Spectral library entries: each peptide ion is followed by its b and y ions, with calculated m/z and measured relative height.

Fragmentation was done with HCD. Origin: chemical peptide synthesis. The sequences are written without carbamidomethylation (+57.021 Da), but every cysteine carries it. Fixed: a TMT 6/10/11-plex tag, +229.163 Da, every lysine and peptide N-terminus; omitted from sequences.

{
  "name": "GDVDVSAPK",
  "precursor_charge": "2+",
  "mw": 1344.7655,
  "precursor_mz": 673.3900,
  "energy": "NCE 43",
  "moz": [287.192, 316.202, 376.276, 402.219, 473.328, 501.287, 544.366, 616.314, 631.398, 715.382, 730.466, 802.414, 873.452, 944.561],
  "y": [8, 10, 18, 65, 89, 11, 13, 100, 14, 21, 11, 30, 11, 2],
  "ann": ["b1", "y4^2", "y1", "b2", "y2", "b3", "y3", "b4", "y4", "b5", "y5", "b6", "b7", "y7"]
}

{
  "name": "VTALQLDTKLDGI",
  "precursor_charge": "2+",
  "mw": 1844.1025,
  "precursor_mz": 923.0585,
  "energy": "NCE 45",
  "moz": [329.239, 430.286, 501.323, 614.407, 714.945, 742.466, 774.492, 829.000, 855.550, 857.511, 875.540, 970.577, 990.567, 1071.625, 1103.651],
  "y": [94, 93, 100, 52, 2, 35, 7, 3, 5, 3, 11, 16, 4, 4, 3],
  "ann": ["b1", "b2", "b3", "b4", "b9^2", "b5", "y5", "b11^2", "b6", "b12^2", "y6", "b7", "y7", "b8", "y8"]
}

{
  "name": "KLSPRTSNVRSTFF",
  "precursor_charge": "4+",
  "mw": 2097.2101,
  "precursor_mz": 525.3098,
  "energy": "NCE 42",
  "moz": [166.086, 294.218, 313.155, 347.571, 350.760, 394.276, 410.264, 442.802, 448.278, 481.301, 533.335, 562.346, 571.377, 656.344, 657.336, 671.914, 721.448, 756.404, 870.447, 957.479, 1058.526],
  "y": [94, 34, 23, 23, 33, 100, 6, 4, 48, 31, 5, 5, 3, 6, 6, 20, 10, 13, 8, 10, 13],
  "ann": ["y1", "b1^2", "y2", "b5^3", "b2^2", "b3^2", "b7^3", "b4^2", "b8^3", "b9^3", "b10^3", "b11^3", "b6^2", "y11^2", "y5", "b8^2", "b9^2", "y6", "y7", "y8", "y9"]
}

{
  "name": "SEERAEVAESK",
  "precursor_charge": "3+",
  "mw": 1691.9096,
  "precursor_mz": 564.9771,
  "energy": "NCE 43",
  "moz": [232.158, 317.202, 366.198, 376.276, 401.716, 446.245, 463.308, 466.238, 515.772, 551.291, 559.822, 575.287, 592.350, 615.812, 624.343, 659.328, 663.387, 688.865, 731.389, 762.456, 891.498, 931.468, 962.536, 1030.537, 1101.574, 1230.616],
  "y": [4, 24, 42, 42, 8, 51, 100, 65, 12, 18, 21, 32, 53, 31, 44, 9, 82, 6, 2, 26, 9, 6, 15, 2, 5, 5],
  "ann": ["y2^2", "b1", "b4^2", "y1", "b5^2", "b2", "y2", "b6^2", "b7^2", "b8^2", "y8^2", "b3", "y3", "b9^2", "y9^2", "b10^2", "y4", "y10^2", "b4", "y5", "y6", "b6", "y7", "b7", "b8", "b9"]
}

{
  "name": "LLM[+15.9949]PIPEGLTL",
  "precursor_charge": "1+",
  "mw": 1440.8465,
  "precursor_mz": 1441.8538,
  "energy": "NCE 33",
  "moz": [343.254, 456.338, 603.374, 629.350, 700.427, 813.511, 839.487, 1039.606, 1096.627, 1209.711],
  "y": [46, 81, 80, 68, 16, 100, 19, 9, 8, 8],
  "ann": ["b1", "b2", "b3", "y6", "b4", "b5", "y8", "b7", "b8", "b9"]
}

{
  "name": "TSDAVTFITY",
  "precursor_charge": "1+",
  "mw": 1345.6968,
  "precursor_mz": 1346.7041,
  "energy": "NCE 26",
  "moz": [331.218, 418.250, 533.277, 604.314, 703.382, 804.430, 951.498, 1064.583, 1165.630],
  "y": [8, 7, 67, 39, 100, 64, 79, 82, 21],
  "ann": ["b1", "b2", "b3", "b4", "b5", "b6", "b7", "b8", "b9"]
}

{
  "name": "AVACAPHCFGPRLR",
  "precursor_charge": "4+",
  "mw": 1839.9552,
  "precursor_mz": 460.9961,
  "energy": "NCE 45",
  "moz": [175.119, 271.182, 288.203, 299.693, 301.207, 348.184, 373.227, 400.276, 453.242, 471.313, 514.259, 521.772, 570.298, 598.378, 631.344, 702.381, 745.447, 905.477],
  "y": [25, 4, 6, 1, 78, 3, 3, 100, 11, 68, 1, 11, 5, 4, 18, 4, 4, 6],
  "ann": ["y1", "y4^2", "y2", "y5^2", "b1", "y8^3", "y6^2", "b2", "y7^2", "b3", "y13^3", "y8^2", "y9^2", "y5", "b4", "b5", "y6", "y7"]
}